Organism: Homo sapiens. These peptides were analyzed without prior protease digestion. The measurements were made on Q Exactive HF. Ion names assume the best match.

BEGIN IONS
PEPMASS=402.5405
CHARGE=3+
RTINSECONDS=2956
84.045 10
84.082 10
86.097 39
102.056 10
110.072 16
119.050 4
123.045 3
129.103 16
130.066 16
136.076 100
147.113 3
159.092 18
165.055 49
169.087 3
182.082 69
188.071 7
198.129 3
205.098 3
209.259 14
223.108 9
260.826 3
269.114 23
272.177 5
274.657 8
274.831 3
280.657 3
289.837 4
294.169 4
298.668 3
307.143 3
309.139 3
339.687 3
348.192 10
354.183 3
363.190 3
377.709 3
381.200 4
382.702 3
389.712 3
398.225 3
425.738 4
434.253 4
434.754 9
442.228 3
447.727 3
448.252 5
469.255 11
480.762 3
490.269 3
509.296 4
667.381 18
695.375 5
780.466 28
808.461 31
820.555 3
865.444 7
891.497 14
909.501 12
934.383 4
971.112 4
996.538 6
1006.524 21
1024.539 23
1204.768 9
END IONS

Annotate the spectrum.
84.045 (immonium E-H2O), 84.082 (immonium K-NH3), 86.097 (immonium L/I), 102.056 (immonium E), 110.072 (immonium H), 136.076 (immonium Y), 159.092 (immonium W), 182.082 (y1+), 269.114 (y2+), 294.169 (b2+), 348.192 (b5++), 363.190 (b3-H2O+), 381.200 (b3+), 447.727 (y7-H2O++), 469.255 (b7++), 509.296 (b4+), 667.381 (a5+), 695.375 (b5+), 780.466 (a6+), 808.461 (b6+), 996.538 (a8+), 1006.524 (b8-H2O+), 1024.539 (b8+)

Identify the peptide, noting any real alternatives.
HRSKWLESY
Confidence in the match: firm, 99%

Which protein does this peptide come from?
Prostacyclin synthase (PTGIS, Q16647), residues 251 to 259.

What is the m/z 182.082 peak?
At m/z 182.082 the ion is y1+, which denotes the last residue (Y), charge 1+.

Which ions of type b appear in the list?
b2, b3, b4, b5, b6, b7 and b8.

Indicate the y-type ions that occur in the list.
y1 and y2.